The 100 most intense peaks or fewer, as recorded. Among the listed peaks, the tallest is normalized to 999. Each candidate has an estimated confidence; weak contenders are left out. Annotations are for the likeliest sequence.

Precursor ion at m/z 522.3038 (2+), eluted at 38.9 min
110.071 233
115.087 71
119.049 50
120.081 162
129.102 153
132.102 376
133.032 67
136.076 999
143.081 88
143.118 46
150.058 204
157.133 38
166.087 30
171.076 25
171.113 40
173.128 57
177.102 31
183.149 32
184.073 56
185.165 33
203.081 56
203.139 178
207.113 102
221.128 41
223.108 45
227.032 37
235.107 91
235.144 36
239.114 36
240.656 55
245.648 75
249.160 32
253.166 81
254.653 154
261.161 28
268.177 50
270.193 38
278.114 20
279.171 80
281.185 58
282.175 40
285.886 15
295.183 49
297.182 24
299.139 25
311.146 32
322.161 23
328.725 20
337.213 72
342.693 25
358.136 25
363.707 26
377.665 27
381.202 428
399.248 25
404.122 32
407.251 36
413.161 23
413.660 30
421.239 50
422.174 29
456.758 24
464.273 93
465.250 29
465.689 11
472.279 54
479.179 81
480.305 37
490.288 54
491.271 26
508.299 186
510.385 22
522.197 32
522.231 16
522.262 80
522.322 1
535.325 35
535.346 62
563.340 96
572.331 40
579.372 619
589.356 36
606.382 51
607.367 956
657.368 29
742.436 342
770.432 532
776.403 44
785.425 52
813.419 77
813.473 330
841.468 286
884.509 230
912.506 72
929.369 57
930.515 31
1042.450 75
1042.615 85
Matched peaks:
y1+ +L: 132.10
y2+ +A: 203.14
y8+: 930.52
b2+ +IR: 270.19
b3+ +H: 407.25
b4+ +T: 508.30
b4++: 254.65
b5+ +V: 607.37
b6+ +Y: 770.43
b7+ +A: 841.47
b7++: 421.24
b8+ +A: 912.51
b8++: 456.76
b2-NH3+: 253.17
b4-H2O+: 490.29
b4-NH3+: 491.27
b4-H2O++: 245.65
b5-H2O+: 589.36
b5-H2O++: 295.18
a4+: 480.31
a5+: 579.37
a6+: 742.44
a7+: 813.47
a8+: 884.51
int(AA-CO): 115.09
int(AA): 143.08
int(YA-CO): 207.11
int(YA): 235.11
int(HT): 239.11
immonium H: 110.07
immonium Y: 136.08
Interpretation: IRHTVYAAL (very high, 99%)
Modified residues: none
Chemical formula: C48H78N14O12
Matched intensity: 64%
Backbone bonds with an ion: 8 of 8
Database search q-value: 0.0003
Source protein: Cytoplasmic FMR1-interacting protein 1 (CYFIP1, Q7L576)
Taxon: Homo sapiens
Precursor neutral mass: 1042.593 Da

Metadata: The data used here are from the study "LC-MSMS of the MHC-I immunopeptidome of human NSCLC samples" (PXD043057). Source species: Homo sapiens. Protease digestion: not performed. The mass spectrometer used for acquisition was orbitrap.